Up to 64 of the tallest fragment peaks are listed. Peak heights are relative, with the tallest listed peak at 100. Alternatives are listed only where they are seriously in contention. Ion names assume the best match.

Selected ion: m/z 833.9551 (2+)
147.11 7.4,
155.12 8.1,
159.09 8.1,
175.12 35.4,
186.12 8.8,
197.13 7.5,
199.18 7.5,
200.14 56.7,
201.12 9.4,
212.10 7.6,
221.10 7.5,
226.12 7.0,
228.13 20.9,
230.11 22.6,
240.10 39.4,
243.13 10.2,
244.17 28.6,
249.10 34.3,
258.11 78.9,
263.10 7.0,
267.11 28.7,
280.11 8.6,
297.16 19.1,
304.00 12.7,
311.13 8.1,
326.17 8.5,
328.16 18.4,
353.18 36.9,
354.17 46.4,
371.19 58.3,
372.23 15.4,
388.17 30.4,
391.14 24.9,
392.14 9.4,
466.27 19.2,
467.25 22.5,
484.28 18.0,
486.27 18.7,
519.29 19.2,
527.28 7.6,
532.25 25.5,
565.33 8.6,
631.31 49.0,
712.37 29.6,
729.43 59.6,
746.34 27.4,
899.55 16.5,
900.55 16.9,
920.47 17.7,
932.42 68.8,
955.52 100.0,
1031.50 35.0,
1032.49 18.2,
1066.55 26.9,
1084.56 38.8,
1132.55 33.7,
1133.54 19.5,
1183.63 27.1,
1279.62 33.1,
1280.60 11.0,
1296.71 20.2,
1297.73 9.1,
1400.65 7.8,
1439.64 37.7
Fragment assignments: [(147.11, "y1 +K"), (244.17, "y2 +P"), (372.23, "y4 +GA"), (519.29, "y5 +F"), (729.43, "y7 +PL"), (955.52, "y9 +PE"), (1084.56, "y10 +E"), (1183.63, "y11 +V"), (1296.71, "y12 +L"), (258.11, "b2 +QE"), (371.19, "b3 +I"), (484.28, "b4 +L"), (1066.55, "y10-18"), (240.10, "b2-18"), (353.18, "b3-18"), (354.17, "b3-17"), (466.27, "b4-18"), (467.25, "b4-17"), (565.33, "b5-18"), (920.47, "b8-18"), (230.11, "a2"), (226.12, "GAP internal"), (243.13, "EI internal"), (326.17, "VEP internal"), (486.27, "PLFGA internal")]
Sequences that fit:
1) QEILVEPEPLFGAPK (confidence 99%)
PTMs: none; Elemental formula: C78H123N17O23; Share of listed intensity explained: 48%; Cleavages seen: 10 of 14; Measured neutral mass: 1665.896 Da

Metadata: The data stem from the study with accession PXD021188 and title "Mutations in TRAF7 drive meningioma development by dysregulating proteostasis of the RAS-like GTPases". The sample was obtained from Homo sapiens. Sample details: material: primary meningeal cells; extract: tryptic digest, total proteome. The proteins were cleaved with trypsin. These spectra were measured on Q Exactive HF.